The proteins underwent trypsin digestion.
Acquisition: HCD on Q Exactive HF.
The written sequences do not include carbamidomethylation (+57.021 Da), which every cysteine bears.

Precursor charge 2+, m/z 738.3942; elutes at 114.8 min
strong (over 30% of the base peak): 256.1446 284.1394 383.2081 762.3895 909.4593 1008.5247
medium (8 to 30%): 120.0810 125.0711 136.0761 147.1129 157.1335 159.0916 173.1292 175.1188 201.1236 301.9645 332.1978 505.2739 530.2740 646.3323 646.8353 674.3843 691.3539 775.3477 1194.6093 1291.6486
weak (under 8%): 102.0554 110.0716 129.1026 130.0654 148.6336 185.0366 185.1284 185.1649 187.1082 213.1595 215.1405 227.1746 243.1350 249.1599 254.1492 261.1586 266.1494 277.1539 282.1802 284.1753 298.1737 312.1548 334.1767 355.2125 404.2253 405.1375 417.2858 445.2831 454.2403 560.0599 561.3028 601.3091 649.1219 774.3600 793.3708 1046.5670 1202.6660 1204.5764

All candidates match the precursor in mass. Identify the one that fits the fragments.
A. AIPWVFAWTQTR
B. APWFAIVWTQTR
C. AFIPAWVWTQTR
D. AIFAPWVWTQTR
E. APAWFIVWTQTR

The answer is AIPWVFAWTQTR, option A. Looking at matched b and y ions, we get 12 for A, 5 for B, 5 for C, 8 for D and 4 for E.

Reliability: very strong
Ions assigned: 120.0810 is immonium F, 157.1335 is a2, 159.0916 is immonium W, 175.1188 is y1, 185.1284 is b2, 256.1446 is int PW-CO, 282.1802 is b3, 284.1394 is int PW, 383.2081 is int PWV, 404.2253 is y3, 505.2739 is y4, 530.2740 is int PWVF, 601.3091 is int PWVFA, 646.3323 is y10 2+, 646.8353 is y10 2+ 13C, 691.3539 is y5, 762.3895 is y6, 909.4593 is y7, 1008.5247 is y8, 1194.6093 is y9, 1291.6486 is y10